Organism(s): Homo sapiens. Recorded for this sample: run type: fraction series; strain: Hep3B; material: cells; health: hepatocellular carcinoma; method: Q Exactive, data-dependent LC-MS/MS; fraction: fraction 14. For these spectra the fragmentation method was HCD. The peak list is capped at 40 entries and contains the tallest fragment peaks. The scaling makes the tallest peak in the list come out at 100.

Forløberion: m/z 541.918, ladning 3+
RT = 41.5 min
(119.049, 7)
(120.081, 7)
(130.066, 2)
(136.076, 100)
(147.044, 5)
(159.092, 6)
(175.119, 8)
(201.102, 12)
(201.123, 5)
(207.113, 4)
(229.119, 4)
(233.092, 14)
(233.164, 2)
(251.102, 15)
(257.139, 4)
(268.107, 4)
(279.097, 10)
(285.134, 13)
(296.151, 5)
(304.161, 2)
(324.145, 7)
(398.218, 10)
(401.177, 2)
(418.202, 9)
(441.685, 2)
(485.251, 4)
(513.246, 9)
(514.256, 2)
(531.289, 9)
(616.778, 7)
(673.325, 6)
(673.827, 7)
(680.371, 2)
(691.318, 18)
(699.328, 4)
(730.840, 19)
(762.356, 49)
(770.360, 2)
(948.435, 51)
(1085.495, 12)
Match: YDLFHWAC[Carbamidomethyl]LNER
Est. probability: 99%
Elemental formula: C74H102N20O20S | Calculated mass: 1622.7300 Da | Source protein: Zinc finger protein-like 1 (ZFPL1, O95159) | Protein positions: 71-82 | Protein's organism: Homo sapiens | Residues the ladder does not order: L3-F4
Ion assignments: 120.081 -> Imm-F | 136.076 -> Imm-Y | 159.092 -> Imm-W | 175.119 -> y1 | 201.123 -> int(DL-CO) | 229.119 -> int(DL) | 251.102 -> a2 | 257.139 -> y4-H2O++ | 279.097 -> b2 | 285.134 -> int(FH) | 296.151 -> int(HW-CO) | 304.161 -> y2 | 324.145 -> int(HW) | 398.218 -> int(LFH) | 401.177 -> y3-NH3 | 418.202 -> y3 | 513.246 -> int(DLFH) | 514.256 -> y4-NH3 | 531.289 -> y4 | 673.325 -> y10++ | 673.827 -> y10++ 13C | 691.318 -> y5 | 730.840 -> y11++ | 762.356 -> y6 | 948.435 -> y7 | 1085.495 -> y8